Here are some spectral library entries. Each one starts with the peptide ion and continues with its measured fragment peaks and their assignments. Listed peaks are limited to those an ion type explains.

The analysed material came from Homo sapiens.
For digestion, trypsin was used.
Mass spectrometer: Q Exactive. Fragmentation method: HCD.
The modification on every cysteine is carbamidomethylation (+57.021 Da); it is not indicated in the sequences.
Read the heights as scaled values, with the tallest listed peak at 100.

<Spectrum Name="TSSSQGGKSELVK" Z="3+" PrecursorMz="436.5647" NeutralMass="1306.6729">
<mz>101.07 129.10 130.09 147.08 147.11 161.09 175.07 189.09 246.18 409.24 464.27 464.76 473.27 516.79 560.30 575.34 603.82 817.48</mz>
<height>19 82 65 14 100 72 16 28 20 14 16 23 12 37 60 21 45 72</height>
<assignment>"immonium Q" "y1-H2O" "y1-NH3" "int SS-CO" "y1" "a2" "int SS" "b2" "y2" "y8²⁺" "y9-H2O²⁺" "y9-NH3²⁺" "y9²⁺" "y10²⁺" "y11²⁺" "y5" "y12²⁺" "y8"</assignment>
</Spectrum>
Certainty: near certain, 99%

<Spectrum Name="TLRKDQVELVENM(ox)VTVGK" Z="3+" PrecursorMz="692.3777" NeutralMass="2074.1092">
<mz>129.10 130.09 147.11 187.14 204.13 215.14 303.20 404.25 421.25 485.77 542.31 764.40 829.44 893.44 928.51 992.51 1105.59</mz>
<height>100 30 50 29 58 32 29 29 27 41 62 42 51 76 34 45 39</height>
<assignment>"y1-H2O" "y1-NH3" "y1" "a2" "y2" "b2" "y3" "y4" "b7²⁺" "b8²⁺" "b9²⁺" "y7" "y8-CH4SO" "y8" "y9-CH4SO" "y9" "y10"</assignment>
</Spectrum>
Certainty: near certain, 99%

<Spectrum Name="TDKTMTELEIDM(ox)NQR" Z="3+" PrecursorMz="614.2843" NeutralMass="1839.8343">
<mz>101.07 102.06 175.12 417.22 500.25 564.25 679.28 728.37 789.34 792.36 807.35 857.41 920.44 921.41 1049.48</mz>
<height>22 40 57 16 26 27 100 46 17 58 52 33 17 40 28</height>
<assignment>"immonium Q" "immonium E" "y1" "y3" "y4-CH4SO" "y4" "y5" "y6-CH4SO" "b7-H2O" "y6" "b7" "y7-CH4SO" "b8" "y7" "b9"</assignment>
</Spectrum>
Certainty: near certain, 99%

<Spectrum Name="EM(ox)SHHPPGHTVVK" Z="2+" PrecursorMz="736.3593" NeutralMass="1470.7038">
<mz>110.07 129.10 147.11 246.18 345.25 446.30 483.17 501.18 513.71 555.23 564.23 574.24 589.31 604.76 610.24 613.77 620.22 638.23 663.30 704.36 719.41 727.35 727.85 816.47 834.48 971.54</mz>
<height>14 16 11 12 6 6 8 13 6 21 6 13 6 14 19 9 12 27 8 29 7 13 21 11 100 11</height>
<assignment>"immonium H" "y1-H2O" "y1" "y2" "y3" "y4" "b4-H2O" "b4" "b9²⁺" "b10-H2O²⁺" "b10²⁺" "b5-CH4SO" "y11-H2O²⁺" "b11-H2O²⁺" "a5" "b11²⁺" "b5-H2O" "b5" "b12²⁺" "parent-CH4SO²⁺" "y7-H2O" "parent-H2O²⁺" "parent-NH3²⁺" "y8-H2O" "y8" "y9"</assignment>
</Spectrum>
Certainty: near certain, 99%

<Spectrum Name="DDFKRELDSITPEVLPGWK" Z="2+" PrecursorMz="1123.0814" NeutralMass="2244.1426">
<mz>129.10 155.08 159.09 227.10 326.17 333.19 341.16 390.21 469.26 487.27 600.35 699.42 773.87 823.41 879.95 904.45 925.51 1008.05 1008.55 1019.48 1026.56 1065.56 1066.07 1114.07 1114.57 1219.59 1226.68 1302.63 1320.64 1546.74 1617.81 1645.81 1730.90 1758.89</mz>
<height>3 2 9 4 6 9 9 5 4 100 14 4 6 5 3 2 11 8 11 19 5 4 6 3 8 5 8 5 8 6 2 7 11 24</height>
<assignment>"y1-H2O" "int PG" "immonium W" "int PE" "int PEV" "y2" "int PGW" "y3" "y4-H2O" "y4" "y5" "y6" "b13²⁺" "b14²⁺" "b15²⁺" "b7" "y8" "y17²⁺" "y9-H2O" "b8" "y9" "y18²⁺" "y18²⁺ M+1" "parent-H2O²⁺" "parent-NH3²⁺" "b10" "y11" "b11-H2O" "b11" "b13" "a14" "b14" "a15" "b15"</assignment>
</Spectrum>
Certainty: near certain, 99%